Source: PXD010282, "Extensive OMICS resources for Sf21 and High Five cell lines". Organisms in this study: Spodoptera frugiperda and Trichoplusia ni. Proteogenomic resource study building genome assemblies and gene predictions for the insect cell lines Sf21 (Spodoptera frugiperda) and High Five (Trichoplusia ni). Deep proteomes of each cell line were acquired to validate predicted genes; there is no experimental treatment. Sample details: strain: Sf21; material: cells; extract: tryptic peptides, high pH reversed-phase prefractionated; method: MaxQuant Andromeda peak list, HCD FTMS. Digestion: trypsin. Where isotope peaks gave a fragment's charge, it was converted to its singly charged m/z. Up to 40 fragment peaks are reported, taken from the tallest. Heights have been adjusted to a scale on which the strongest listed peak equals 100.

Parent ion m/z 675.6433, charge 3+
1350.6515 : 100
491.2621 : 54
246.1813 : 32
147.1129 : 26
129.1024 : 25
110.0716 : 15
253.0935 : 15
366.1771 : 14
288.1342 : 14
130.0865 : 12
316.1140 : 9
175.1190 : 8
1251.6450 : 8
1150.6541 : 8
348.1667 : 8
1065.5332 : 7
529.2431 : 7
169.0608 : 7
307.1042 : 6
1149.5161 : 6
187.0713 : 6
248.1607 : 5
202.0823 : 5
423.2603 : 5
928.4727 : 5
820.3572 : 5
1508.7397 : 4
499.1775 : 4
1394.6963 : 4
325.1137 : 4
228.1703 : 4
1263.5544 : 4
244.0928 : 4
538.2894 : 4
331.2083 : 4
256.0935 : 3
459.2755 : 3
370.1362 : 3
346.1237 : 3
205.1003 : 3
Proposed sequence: EGSNENSLEHSHETLDVK
Conf.: 0.90
Mods: none
Monoisotopic mass: 2023.9083 Da
Bond coverage: 7 of 17
Residues whose order the peaks leave open: E1-G2, S3-E5, S7-E9, S11-D16
Peak assignments: 110.0716 immonium H | 129.1024 y1-H2O | 130.0865 y1-NH3 | 147.1129 y1 | 169.0608 b2-H2O | 187.0713 b2 | 228.1703 y2-H2O | 246.1813 y2 | 256.0935 b3-H2O | 370.1362 b4-H2O | 499.1775 b5-H2O | 928.4727 y8 | 1065.5332 y9 | 1394.6963 y12 | 1508.7397 y13